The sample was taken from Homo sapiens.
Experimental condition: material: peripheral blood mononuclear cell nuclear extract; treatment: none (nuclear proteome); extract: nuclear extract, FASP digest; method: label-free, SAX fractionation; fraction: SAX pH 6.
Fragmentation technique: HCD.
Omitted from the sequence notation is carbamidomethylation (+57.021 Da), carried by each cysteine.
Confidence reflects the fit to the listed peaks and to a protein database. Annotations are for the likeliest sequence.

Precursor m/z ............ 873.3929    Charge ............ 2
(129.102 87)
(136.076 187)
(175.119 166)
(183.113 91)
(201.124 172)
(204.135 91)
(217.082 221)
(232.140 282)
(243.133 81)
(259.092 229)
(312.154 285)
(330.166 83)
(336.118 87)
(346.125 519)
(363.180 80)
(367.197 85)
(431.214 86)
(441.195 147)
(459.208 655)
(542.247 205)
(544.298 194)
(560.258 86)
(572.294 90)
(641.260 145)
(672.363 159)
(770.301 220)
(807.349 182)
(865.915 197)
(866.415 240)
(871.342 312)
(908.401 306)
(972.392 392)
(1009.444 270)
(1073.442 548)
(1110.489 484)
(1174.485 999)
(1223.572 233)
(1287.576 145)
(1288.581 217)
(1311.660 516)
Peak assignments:
y1 175.119
y2 232.140
y3 363.180
y5 641.260
y6 770.301
y7 871.342
y8 972.392
y9 1073.442
y10 1174.485
y11 1287.576
b2 201.124
b3 330.166
b4 459.208
b5 572.294
y7-CH4SO 807.349
y8-CH4SO 908.401
y9-CH4SO 1009.444
y10-CH4SO 1110.489
y11-CH4SO 1223.572
b2-H2O 183.113
b3-H2O 312.154
b4-H2O 441.195
a4 431.214
a5 544.298
int. SE 217.082
int. EL 243.133
int. EE 259.092
int. SEE 346.125
y11 M+1 1288.581
Peptide call: ISEELTTTTEMM[Oxidation]MGR - tentative / ISEELTTTTEM[Oxidation]MMGR - tentative
These differ only in where the modification sits.
Organism: Homo sapiens